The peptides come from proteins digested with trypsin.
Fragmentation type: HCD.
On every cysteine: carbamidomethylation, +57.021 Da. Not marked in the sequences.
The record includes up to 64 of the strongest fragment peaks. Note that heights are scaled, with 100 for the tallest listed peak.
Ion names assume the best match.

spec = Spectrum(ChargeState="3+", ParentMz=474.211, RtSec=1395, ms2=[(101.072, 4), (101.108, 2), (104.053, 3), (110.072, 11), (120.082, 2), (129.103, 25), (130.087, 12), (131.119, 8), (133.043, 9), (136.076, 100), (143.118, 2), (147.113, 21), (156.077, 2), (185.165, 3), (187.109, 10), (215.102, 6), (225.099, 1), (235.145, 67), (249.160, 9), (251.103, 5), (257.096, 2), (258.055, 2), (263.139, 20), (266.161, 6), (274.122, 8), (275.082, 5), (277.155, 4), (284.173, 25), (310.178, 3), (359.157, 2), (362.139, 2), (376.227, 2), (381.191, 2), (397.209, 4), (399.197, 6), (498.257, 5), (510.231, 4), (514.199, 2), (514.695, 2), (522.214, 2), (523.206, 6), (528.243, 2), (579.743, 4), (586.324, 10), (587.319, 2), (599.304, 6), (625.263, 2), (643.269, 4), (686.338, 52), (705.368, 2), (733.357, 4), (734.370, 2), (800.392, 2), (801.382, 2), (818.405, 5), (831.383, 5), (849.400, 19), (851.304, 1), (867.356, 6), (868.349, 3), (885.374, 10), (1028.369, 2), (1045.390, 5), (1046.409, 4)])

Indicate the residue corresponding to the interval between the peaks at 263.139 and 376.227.
Difference 113.088, in line with leucine or isoleucine (L/I) (residue mass 113.084).

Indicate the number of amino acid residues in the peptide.
The peptide is 11 residues long.

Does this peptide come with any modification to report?
Yes: deamidation on N9.

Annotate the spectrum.
y1 (147.113); y2 (284.173); y3 (399.197); y4 (528.243); y5 (643.269); y7 (885.374); y8 2+ (523.206); y9 2+ (579.743); b2 (263.139); b3 (376.227); y1-H2O (129.103); y1-NH3 (130.087); y2-H2O (266.161); y3-H2O (381.191); y4-H2O (510.231); y5-H2O (625.263); y7-H2O (867.356); y7-NH3 (868.349); y8-NH3 (1028.369); y8-H2O 2+ (514.199); y8-NH3 2+ (514.695); a2 (235.145); int(YL-CO) (249.160); int(LC) (274.122); int(CN) (275.082); int(YL) (277.155); imm Q (101.072); imm K (101.108); imm H (110.072); imm C(cam) (133.043); imm Y (136.076)

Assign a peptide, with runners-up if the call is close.
VYLCNQDEN(deam)HK (confidence 99%)
Looks chimeric with: VYSTTSYK (2+, m/z 474.74): y2 (310.178); y3 (397.209); y4 (498.257); y5 (599.304); y6 (686.338); y7 (849.400)